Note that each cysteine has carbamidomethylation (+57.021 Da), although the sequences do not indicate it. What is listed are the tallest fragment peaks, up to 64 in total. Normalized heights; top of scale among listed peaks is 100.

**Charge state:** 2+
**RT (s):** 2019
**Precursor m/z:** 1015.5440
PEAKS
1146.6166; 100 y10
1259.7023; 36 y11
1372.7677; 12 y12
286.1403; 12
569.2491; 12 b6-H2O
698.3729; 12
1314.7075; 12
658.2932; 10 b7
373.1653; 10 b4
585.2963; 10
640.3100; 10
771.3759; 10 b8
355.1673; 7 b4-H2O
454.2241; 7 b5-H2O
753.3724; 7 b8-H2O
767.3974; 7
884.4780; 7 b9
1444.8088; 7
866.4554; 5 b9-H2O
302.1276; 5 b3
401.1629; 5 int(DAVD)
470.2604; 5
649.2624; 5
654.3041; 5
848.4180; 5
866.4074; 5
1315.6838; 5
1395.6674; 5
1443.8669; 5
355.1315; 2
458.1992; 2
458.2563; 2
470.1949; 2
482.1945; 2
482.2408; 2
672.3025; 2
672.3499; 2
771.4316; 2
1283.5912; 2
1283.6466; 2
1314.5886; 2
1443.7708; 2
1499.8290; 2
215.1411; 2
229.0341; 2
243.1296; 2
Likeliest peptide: SVDAVDALLPVQYNLDAVK
Confidence: toss-up, 60%
Neutral mass: 2029.073 Da

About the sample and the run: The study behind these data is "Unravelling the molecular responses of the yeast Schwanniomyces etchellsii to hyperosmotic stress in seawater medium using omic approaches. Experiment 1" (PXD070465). Conditions of this sample: organism: Schwanniomyces etchellsii; strain: CECT 11406; material: yeast cells. Protease for the digest: trypsin. Instrument used: TripleTOF 6600+.